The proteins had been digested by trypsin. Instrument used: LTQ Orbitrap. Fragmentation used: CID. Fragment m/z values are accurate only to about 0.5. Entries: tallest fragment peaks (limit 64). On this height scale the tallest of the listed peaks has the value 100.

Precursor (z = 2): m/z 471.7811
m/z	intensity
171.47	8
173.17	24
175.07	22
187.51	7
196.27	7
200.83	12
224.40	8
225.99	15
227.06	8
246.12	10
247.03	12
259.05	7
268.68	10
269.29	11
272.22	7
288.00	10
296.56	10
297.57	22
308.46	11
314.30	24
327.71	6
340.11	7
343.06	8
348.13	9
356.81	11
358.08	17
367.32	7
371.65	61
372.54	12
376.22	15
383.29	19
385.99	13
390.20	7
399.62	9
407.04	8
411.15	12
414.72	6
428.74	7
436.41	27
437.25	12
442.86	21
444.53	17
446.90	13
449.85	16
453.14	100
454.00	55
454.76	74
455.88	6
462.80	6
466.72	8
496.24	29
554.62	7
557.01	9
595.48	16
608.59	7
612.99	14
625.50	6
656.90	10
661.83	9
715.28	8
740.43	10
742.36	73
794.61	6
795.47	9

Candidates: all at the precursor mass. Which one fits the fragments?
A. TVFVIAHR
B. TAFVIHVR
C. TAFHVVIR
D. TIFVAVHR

Candidate A, TVFVIAHR. The counts of b and y ions that match are 9 for A, 4 for B, 5 for C and 2 for D.

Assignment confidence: 98%
Fragment matches: {"173.17": "a2", "175.07": "y1", "348.13": "b3", "371.65": "y6++", "383.29": "y3", "462.80": "precursor-H2O++", "496.24": "y4", "595.48": "y5", "742.36": "y6"}